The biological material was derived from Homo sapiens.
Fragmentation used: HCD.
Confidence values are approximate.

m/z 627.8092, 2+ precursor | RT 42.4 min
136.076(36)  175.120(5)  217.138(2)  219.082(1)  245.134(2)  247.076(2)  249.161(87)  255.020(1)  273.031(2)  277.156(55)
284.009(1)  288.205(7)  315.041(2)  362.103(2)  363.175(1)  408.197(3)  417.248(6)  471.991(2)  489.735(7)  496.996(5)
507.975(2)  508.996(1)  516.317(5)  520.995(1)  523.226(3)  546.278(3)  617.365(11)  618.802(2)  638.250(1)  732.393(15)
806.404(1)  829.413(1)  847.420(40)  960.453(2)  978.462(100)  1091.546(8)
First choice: YLMDDTVEIR - 0.99
Calculated monoisotopic mass: 1253.5962 Da
Mass error: +6.1 ppm
Intensity explained: 95%
Bonds covered: 9 of 9
Source protein: EF-hand domain-containing protein 1 (EFHC1, Q5JVL4)
Location: 267-276
Taxon: Homo sapiens
Measured neutral mass: 1253.604 Da
Assignments: Imm-Y at 136.08, y1 at 175.12, internal LM-CO at 217.14, internal MD-CO at 219.08, internal LM at 245.13, internal MD at 247.08, a2 at 249.16, b2 at 277.16, y2 at 288.21, internal MDD at 362.10, b3 at 408.20, y3 at 417.25, y8^2 at 489.74, y4 at 516.32, b4 at 523.23, y9^2 at 546.28, y5 at 617.37, precursor-H2O^2 at 618.80, b5 at 638.25, y6 at 732.39, y7-H2O at 829.41, y7 at 847.42, y8-H2O at 960.45, y8 at 978.46, y9 at 1091.55